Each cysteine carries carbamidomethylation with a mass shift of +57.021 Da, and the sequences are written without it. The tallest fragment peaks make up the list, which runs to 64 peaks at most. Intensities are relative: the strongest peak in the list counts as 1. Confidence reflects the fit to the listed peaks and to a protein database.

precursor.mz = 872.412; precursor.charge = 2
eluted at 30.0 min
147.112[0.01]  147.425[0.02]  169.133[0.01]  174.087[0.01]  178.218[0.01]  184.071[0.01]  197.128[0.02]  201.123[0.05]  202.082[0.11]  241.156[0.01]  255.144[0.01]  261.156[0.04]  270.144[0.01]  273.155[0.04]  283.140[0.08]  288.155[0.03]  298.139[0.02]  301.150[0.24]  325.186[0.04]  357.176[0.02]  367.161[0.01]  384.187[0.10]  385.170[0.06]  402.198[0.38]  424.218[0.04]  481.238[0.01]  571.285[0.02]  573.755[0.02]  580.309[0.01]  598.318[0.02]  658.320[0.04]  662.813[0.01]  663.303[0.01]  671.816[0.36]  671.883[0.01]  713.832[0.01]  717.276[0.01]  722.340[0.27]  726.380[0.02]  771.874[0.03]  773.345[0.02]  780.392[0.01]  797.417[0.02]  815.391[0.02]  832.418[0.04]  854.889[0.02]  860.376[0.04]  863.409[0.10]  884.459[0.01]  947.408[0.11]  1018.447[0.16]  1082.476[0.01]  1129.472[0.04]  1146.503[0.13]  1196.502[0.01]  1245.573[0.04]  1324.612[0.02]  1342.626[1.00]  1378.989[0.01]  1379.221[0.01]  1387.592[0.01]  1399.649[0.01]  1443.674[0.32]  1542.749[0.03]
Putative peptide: NSVTPVQASSDSFYNK, 99%
PTMs: none | Calculated mass: 1742.8111 Da | Measured neutral mass: 1742.809 Da
Peak labels: {"y1": 147.112, "internal PV-CO": 169.133, "a2": 174.087, "b2-H2O": 184.071, "internal PV": 197.128, "internal VT": 201.123, "b2": 202.082, "y2": 261.156, "internal SVT-H2O": 270.144, "a3": 273.155, "b3-H2O": 283.140, "internal SVT": 288.155, "b3": 301.150, "internal PVQ": 325.186, "b4-H2O": 384.187, "b4-NH3": 385.170, "b4": 402.198, "y3": 424.218, "b5-H2O": 481.238, "y4": 571.285, "y10++": 573.755, "b6-H2O": 580.309, "b6": 598.318, "y5": 658.320, "y12-H2O++": 662.813, "y12-NH3++": 663.303, "y12++": 671.816, "y13-NH3++": 713.832, "y13++": 722.340, "b7": 726.380, "y14++": 771.874, "y6": 773.345, "b8-NH3": 780.392, "b8": 797.417, "y15++": 815.391, "y7": 860.376, "p-H2O++": 863.409, "y8": 947.408, "y9": 1018.447, "y10-NH3": 1129.472, "y10": 1146.503, "y11": 1245.573, "y12-H2O": 1324.612, "y12": 1342.626, "y13": 1443.674, "y14": 1542.749}

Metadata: For these spectra the fragmentation method was HCD. The peptides are synthetic standards.